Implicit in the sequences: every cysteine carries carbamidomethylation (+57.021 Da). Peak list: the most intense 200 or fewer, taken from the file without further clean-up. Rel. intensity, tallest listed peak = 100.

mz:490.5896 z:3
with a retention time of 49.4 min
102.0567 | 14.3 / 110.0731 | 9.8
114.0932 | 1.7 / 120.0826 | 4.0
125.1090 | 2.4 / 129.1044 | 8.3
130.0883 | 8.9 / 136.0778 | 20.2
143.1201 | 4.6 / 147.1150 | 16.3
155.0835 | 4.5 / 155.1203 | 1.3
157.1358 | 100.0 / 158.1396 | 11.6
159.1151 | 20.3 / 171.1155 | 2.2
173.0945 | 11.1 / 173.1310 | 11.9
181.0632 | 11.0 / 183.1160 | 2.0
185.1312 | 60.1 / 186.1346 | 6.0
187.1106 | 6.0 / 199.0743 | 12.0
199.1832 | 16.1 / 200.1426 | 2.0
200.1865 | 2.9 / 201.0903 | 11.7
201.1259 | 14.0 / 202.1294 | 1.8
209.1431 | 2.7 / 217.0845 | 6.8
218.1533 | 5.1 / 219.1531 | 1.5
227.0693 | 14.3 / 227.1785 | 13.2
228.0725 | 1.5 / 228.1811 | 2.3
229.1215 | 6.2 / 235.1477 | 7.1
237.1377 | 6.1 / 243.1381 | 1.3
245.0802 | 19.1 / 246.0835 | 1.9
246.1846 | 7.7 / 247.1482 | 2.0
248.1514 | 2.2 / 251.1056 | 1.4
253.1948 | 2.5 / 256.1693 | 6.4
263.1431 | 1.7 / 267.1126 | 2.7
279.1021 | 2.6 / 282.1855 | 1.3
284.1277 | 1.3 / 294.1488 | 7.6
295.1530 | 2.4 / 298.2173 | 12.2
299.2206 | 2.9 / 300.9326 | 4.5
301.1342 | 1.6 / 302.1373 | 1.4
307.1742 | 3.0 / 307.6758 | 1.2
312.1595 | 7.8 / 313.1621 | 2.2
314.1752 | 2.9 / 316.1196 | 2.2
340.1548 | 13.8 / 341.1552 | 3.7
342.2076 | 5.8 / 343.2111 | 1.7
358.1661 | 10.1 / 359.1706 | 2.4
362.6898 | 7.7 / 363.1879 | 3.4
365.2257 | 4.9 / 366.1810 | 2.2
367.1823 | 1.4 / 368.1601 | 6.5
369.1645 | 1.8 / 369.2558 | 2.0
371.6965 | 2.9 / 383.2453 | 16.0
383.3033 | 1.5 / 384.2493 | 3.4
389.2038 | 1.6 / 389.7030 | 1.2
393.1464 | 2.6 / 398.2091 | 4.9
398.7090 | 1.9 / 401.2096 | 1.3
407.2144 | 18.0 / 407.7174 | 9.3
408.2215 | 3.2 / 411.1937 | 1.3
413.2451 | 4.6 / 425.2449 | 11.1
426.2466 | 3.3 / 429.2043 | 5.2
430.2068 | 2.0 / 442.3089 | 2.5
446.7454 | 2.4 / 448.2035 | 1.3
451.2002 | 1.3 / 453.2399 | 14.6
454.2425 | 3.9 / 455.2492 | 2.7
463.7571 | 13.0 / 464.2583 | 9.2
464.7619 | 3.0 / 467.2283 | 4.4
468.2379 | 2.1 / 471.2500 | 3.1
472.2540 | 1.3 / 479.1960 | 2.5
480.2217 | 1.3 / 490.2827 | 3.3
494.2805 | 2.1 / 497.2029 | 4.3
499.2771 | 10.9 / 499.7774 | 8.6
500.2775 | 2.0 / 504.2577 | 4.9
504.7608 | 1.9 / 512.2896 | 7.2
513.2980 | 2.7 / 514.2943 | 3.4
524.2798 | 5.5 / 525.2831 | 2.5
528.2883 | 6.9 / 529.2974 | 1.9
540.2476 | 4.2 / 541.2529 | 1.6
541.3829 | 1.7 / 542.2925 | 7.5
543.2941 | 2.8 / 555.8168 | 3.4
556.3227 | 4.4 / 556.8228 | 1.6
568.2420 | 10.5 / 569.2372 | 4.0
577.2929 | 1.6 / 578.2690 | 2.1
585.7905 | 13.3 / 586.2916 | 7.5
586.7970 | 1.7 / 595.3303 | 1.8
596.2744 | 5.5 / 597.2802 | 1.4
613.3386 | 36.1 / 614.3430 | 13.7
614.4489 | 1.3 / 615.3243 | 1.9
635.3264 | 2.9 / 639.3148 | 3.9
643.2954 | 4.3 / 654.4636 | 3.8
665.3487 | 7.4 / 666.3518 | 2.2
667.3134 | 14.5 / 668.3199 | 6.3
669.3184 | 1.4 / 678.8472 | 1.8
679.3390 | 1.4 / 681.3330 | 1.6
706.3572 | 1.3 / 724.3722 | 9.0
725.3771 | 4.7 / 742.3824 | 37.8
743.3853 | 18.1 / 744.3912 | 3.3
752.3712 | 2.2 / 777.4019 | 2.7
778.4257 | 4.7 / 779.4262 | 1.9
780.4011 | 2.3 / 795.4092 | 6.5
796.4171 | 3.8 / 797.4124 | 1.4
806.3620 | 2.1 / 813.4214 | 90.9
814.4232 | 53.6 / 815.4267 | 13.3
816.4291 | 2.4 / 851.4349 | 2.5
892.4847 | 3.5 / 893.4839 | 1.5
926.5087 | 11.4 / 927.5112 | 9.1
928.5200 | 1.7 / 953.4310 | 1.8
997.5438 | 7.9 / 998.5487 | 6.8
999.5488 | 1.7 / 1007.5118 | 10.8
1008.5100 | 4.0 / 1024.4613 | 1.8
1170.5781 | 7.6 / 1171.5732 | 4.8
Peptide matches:
1. LSVYDNLHYFAK, 90%
Formula: C70H100N16O19
Calculated mass: 1468.7351 Da
Bonds covered: 11 of 11
Residues whose order the peaks leave open: none
Peak labels:
* 110.07 = imm H
* 120.08 = imm F
* 129.10 = y1-H2O
* 130.09 = y1-NH3
* 136.08 = imm Y
* 147.12 = y1
* 173.13 = a2
* 183.12 = y3^2
* 200.14 = y2-H2O
* 201.13 = b2
* 202.13 = b2 13C
* 218.15 = y2
* 282.19 = b3-H2O
* 365.23 = y3
* 446.75 = y7^2
* 504.26 = y8^2
* 504.76 = y8^2 13C
* 528.29 = y4
* 585.79 = y9^2
* 586.29 = y9^2 13C
* 586.80 = y9^2 13C2
* 635.33 = y10^2
* 665.35 = y5
* 666.35 = y5 13C
* 678.85 = y11^2
* 778.43 = y6
* 779.43 = y6 13C
* 892.48 = y7
* 893.48 = y7 13C
* 1007.51 = y8
* 1008.51 = y8 13C
* 1170.58 = y9
* 1171.57 = y9 13C
Another precursor seems to contribute: EDLLAIAETEHVK, charge 3, m/z 489.94; its peaks: b2 245.08, y2 246.18, b3 358.17, y3 383.25, b4 471.25, y4 512.29, b5 542.29, y5 613.34, y6 742.38, y7 813.42, y8 926.51, y9 997.54

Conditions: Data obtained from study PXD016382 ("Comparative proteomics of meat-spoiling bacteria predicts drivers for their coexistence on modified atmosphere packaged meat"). Recorded for this sample: material: bacterial cells; medium: meat simulation medium; time: exponential growth phase. Proteins were digested with trypsin. Peptides were fragmented with HCD and the spectra were recorded on Q Exactive HF-X.